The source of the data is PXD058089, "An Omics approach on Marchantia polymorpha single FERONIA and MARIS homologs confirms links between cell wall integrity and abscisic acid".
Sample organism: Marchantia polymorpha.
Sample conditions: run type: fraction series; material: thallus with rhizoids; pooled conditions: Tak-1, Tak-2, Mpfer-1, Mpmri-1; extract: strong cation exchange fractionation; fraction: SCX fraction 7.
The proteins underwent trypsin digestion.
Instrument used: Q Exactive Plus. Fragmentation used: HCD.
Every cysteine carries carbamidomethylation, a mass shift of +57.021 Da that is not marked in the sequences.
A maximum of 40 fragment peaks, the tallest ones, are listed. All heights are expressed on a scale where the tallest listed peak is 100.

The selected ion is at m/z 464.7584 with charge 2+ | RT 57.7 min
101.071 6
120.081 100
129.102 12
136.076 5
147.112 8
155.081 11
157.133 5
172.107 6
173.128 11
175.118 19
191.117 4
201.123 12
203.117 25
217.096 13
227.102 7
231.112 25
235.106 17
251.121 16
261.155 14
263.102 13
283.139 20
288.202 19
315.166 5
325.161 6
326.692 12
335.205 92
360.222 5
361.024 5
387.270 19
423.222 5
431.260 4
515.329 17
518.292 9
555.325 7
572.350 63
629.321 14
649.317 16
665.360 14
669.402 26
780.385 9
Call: SLVPEDLR
Confidence: fairly confident
PTMs: none
Bond coverage: 4 of 7
Protein's organism: Marchantia polymorpha
Precursor neutral mass: 927.502 Da
Identified fragments: 173.128 [a2] | 175.118 [y1] | 201.123 [b2] | 288.202 [y2] | 315.166 [y5^2+] | 629.321 [y5]